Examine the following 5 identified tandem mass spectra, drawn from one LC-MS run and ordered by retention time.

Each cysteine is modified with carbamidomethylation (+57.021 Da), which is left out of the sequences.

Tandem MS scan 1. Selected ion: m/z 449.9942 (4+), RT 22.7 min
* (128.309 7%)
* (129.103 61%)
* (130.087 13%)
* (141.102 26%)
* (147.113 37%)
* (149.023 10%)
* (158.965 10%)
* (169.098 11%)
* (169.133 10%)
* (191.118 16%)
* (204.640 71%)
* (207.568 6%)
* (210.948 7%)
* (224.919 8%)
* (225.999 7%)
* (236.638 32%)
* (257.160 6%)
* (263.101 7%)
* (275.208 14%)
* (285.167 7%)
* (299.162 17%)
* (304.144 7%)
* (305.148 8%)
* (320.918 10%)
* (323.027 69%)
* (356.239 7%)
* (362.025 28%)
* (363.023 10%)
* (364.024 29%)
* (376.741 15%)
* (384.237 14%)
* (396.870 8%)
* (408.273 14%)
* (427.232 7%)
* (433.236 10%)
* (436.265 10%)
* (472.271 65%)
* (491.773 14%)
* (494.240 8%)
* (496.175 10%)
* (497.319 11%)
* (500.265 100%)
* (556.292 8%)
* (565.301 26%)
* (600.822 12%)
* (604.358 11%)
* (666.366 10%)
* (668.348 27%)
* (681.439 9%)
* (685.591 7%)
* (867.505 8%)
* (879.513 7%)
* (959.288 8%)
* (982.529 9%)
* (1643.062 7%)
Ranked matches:
1) M(ox)RPVPAFDDAGHIVKK (confidence 0.99)
Order not shown by the fragments: M1-R2, P3-V4, G11-V14
Fragment assignments: 147.113 = y_1 +K; 275.208 = y_2 +K; 681.439 = y_6; 376.741 = y_7^2+ +A; 867.505 = y_8 +D; 982.529 = y_9 +D; 491.773 = y_9^2+; 565.301 = y_10^2+ +F; 600.822 = y_11^2+ +A; 433.236 = y_12^3+ +P; 304.144 = b_2 +M(ox)R; 500.265 = b_4 +PV; 299.162 = b_5^2+ +P; 668.348 = b_6 +A; 129.103 = y_1-H2O; 130.087 = y_1-NH3; 556.292 = y_10-H2O^2+; 436.265 = b_4-CH4SO; 604.358 = b_6-CH4SO; 472.271 = a_4

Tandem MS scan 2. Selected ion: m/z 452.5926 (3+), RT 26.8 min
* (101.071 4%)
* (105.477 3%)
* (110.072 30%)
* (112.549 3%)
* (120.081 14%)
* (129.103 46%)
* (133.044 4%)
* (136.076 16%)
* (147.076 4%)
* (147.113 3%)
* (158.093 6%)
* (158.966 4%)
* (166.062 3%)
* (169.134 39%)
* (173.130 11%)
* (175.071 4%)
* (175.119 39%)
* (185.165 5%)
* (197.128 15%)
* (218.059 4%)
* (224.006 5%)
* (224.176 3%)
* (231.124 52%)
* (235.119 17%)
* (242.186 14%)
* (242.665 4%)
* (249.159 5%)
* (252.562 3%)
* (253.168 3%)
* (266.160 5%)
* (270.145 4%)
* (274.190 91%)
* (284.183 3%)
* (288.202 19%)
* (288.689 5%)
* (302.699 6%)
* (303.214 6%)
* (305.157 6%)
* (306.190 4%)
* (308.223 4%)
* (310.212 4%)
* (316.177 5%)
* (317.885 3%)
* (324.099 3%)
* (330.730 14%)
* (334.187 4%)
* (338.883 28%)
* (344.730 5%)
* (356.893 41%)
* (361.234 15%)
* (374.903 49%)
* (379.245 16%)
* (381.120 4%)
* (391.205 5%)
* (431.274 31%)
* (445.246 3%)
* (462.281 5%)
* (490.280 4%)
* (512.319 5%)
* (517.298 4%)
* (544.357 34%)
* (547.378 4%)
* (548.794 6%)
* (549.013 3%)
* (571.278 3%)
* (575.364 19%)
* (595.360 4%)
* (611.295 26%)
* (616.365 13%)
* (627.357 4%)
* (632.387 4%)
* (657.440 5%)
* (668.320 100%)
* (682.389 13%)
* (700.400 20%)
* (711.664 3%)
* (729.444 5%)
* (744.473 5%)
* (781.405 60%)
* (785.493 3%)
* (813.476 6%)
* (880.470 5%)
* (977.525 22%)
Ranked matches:
1) LKHPVLGCYLR (confidence 0.99)
Order not shown by the fragments: L1-K2, C8-Y9
Fragment assignments: 175.119 = y_1 +R; 288.202 = y_2 +L; 611.295 = y_4 +CY; 668.320 = y_5 +G; 781.405 = y_6 +L; 391.205 = y_6^2+; 880.470 = y_7 +V; 977.525 = y_8 +P; 242.186 = b_2 +LK; 379.245 = b_3 +H; 575.364 = b_5 +PV; 344.730 = b_6^2+ +L; 158.093 = y_1-NH3; 224.176 = b_2-H2O; 361.234 = b_3-H2O; 310.212 = internal-PVL; 334.187 = internal-HPV; 381.120 = internal-GCY; 462.281 = internal-KHPV; 110.072 = immonium H; 133.044 = immonium C(cam); 136.076 = immonium Y
Further peaks fit a co-eluting peptide: IRELTSLIQKR/3 at m/z 452.95, with 303.214 = y_2; 431.274 = y_3; 512.319 = b_4; 544.357 = y_4; 657.440 = y_5; 700.400 = b_6; 744.473 = y_6

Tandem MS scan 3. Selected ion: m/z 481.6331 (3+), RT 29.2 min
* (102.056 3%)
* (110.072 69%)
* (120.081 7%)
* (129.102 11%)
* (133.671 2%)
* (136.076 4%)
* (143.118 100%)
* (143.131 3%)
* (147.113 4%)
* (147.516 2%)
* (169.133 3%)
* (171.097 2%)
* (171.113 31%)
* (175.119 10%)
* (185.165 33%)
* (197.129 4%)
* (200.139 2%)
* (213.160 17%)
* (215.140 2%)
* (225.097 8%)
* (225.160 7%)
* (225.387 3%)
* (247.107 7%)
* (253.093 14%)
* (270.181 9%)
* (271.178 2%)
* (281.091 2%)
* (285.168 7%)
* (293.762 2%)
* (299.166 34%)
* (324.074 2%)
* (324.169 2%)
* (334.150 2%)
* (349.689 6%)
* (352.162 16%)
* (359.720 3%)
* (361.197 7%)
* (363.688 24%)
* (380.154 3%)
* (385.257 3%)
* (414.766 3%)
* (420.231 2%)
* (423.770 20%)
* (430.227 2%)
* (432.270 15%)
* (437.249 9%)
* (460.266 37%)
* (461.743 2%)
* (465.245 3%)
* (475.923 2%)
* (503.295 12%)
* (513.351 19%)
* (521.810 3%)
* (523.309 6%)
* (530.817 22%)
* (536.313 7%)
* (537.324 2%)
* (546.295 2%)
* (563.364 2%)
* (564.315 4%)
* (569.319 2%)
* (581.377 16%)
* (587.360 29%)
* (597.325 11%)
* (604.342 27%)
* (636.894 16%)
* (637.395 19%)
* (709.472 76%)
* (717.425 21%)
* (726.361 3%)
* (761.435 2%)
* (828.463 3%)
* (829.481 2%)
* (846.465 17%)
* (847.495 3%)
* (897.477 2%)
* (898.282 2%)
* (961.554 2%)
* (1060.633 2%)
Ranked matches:
1) GIVIVDHPVPLRK (confidence 0.99)
Order not shown by the fragments: G1-I2, P8-V9, P10-R12
Fragment assignments: 147.113 = y_1 +K; 513.351 = y_4 +PLR; 709.472 = y_6 +PV; 423.770 = y_7^2+ +H; 961.554 = y_8 +D; 1060.633 = y_9 +V; 530.817 = y_9^2+; 587.360 = y_10^2+ +I; 636.894 = y_11^2+ +V; 171.113 = b_2 +GI; 270.181 = b_3 +V; 129.102 = y_1-H2O; 200.139 = y_3-NH3^2+; 521.810 = y_9-H2O^2+; 143.118 = a_2; 169.133 = internal-PV-CO; 185.165 = internal-IV-CO; 197.129 = internal-PV; 213.160 = internal-IV; 225.097 = internal-DH-CO; 253.093 = internal-DH; 352.162 = internal-VDH; 465.245 = internal-IVDH; 563.364 = internal-PVPLR; 110.072 = immonium H; 637.395 = y_11^2+ isotope
Further peaks fit a co-eluting peptide: RFGVHELTSQLR/3 at m/z 481.60, with 175.119 = y_1; 361.197 = b_3; 460.266 = b_4; 503.295 = y_4; 597.325 = b_5; 604.342 = y_5; 717.425 = y_6; 846.465 = y_7

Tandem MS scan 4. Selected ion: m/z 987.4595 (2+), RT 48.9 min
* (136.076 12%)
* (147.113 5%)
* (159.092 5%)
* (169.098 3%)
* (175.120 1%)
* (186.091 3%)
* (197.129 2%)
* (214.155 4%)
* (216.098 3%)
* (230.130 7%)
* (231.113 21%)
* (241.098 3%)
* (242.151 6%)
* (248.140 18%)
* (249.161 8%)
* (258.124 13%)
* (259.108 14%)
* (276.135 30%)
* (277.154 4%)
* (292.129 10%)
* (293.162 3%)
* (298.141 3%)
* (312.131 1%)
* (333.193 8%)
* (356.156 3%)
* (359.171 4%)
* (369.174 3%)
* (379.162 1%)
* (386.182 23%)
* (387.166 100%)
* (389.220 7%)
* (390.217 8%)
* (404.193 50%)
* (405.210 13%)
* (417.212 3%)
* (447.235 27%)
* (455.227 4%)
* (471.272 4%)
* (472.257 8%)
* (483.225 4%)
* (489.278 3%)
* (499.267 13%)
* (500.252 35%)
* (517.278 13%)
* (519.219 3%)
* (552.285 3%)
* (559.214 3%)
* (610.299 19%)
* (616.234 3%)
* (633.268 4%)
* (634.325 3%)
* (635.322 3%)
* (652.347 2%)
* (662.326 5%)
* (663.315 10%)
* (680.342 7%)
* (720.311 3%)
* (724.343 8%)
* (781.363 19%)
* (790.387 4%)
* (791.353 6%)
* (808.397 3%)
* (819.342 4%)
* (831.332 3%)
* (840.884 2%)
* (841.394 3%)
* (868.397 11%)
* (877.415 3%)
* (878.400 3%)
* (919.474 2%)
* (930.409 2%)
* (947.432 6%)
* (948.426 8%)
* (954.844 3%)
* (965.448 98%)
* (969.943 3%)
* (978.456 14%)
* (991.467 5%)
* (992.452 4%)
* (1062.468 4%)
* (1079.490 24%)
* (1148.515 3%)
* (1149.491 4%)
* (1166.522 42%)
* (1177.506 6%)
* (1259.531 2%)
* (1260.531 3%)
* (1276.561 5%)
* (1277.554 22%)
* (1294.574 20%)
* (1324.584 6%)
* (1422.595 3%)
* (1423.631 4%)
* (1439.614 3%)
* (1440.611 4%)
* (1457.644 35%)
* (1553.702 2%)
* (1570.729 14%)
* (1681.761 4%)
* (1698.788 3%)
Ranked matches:
1) QFQLYQSNPSGNYGGWK (confidence 0.99)
Order not shown by the fragments: Q1-F2
Fragment assignments: 147.113 = y_1 +K; 333.193 = y_2 +W; 390.217 = y_3 +G; 447.235 = y_4 +G; 610.299 = y_5 +Y; 724.343 = y_6 +N; 781.363 = y_7 +G; 868.397 = y_8 +S; 965.448 = y_9 +P; 483.225 = y_9^2+; 1079.490 = y_10 +N; 1166.522 = y_11 +S; 1294.574 = y_12 +Q; 1457.644 = y_13 +Y; 1570.729 = y_14 +L; 1698.788 = y_15 +Q; 276.135 = b_2 +QF; 404.193 = b_3 +Q; 517.278 = b_4 +L; 680.342 = b_5 +Y; 808.397 = b_6 +Q; 947.432 = y_9-H2O; 948.426 = y_9-NH3; 1062.468 = y_10-NH3; 1148.515 = y_11-H2O; 1149.491 = y_11-NH3; 1276.561 = y_12-H2O; 1277.554 = y_12-NH3; 1440.611 = y_13-NH3; 1553.702 = y_14-NH3; 1681.761 = y_15-NH3; 258.124 = b_2-H2O; 259.108 = b_2-NH3; 386.182 = b_3-H2O; 387.166 = b_3-NH3; 499.267 = b_4-H2O; 500.252 = b_4-NH3; 662.326 = b_5-H2O; 663.315 = b_5-NH3; 790.387 = b_6-H2O; 877.415 = b_7-H2O; 878.400 = b_7-NH3; 991.467 = b_8-H2O; 992.452 = b_8-NH3; 248.140 = a_2; 652.347 = a_5; 978.456 = precursor-H2O^2+; 214.155 = internal-QL-CO; 216.098 = internal-QS; 242.151 = internal-QL; 249.161 = internal-LY-CO; 277.154 = internal-LY; 292.129 = internal-YQ; 356.156 = internal-NPSG; 379.162 = internal-YQS; 389.220 = internal-FQL; 405.210 = internal-QLY; 519.219 = internal-PSGNY; 552.285 = internal-FQLY; 136.076 = immonium Y; 159.092 = immonium W

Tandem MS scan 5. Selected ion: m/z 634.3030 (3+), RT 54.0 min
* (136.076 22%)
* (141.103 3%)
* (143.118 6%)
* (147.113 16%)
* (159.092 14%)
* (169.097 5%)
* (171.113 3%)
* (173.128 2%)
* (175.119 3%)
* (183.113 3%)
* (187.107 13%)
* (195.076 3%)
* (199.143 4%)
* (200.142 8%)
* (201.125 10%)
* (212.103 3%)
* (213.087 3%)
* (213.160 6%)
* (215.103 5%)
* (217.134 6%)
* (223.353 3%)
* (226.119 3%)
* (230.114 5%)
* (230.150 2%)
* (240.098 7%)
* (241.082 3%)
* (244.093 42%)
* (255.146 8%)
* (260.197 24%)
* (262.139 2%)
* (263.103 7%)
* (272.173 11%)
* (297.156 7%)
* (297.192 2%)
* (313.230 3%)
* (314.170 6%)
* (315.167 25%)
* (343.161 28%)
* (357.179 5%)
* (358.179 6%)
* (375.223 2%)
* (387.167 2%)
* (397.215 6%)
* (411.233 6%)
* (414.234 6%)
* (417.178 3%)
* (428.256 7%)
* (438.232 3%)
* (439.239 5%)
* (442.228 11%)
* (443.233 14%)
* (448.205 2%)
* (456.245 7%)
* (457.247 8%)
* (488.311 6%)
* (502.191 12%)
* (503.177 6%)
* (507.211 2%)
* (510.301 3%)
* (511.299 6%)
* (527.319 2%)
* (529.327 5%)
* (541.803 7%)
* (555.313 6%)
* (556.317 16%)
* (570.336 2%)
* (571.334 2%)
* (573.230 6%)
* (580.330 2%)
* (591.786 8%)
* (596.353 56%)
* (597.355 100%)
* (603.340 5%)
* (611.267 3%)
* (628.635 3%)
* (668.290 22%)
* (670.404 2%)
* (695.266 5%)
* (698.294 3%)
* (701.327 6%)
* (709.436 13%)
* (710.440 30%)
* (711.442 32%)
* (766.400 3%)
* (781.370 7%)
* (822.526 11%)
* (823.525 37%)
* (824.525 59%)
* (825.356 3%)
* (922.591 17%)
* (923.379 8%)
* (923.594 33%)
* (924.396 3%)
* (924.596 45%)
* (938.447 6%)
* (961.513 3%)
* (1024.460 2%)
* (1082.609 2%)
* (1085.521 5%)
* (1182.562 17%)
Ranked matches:
1) QEFDAKPFGDYDIDIK (confidence 0.99)
Order not shown by the fragments: Q1-K6, G9-D10
Fragment assignments: 147.113 = y_1 +K; 260.197 = y_2 +I; 375.223 = y_3 +D; 488.311 = y_4 +I; 603.340 = y_5 +D; 766.400 = y_6 +Y; 938.447 = y_8 +GD; 1085.521 = y_9 +F; 1182.562 = y_10 +P; 591.786 = y_10^2+; 240.098 = b_2-H2O; 241.082 = b_2-NH3; 387.167 = b_3-H2O; 502.191 = b_4-H2O; 503.177 = b_4-NH3; 573.230 = b_5-H2O; 701.327 = b_6-H2O; 698.294 = b_12-H2O^2+; 230.114 = a_2; 628.635 = precursor-NH3^3+; 136.076 = immonium Y

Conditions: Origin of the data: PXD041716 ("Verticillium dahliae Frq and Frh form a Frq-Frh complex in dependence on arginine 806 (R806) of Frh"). The sample originates from Verticillium dahliae JR2. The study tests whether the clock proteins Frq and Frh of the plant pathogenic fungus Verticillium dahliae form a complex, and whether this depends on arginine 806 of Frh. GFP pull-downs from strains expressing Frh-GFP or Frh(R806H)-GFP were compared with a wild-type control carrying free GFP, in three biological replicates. Recorded for this sample: strain: JR2; material: mycelium; medium: simulated xylem medium (liquid); time: 2 days. Proteolysis was carried out with trypsin. Acquisition: HCD on Q Exactive HF.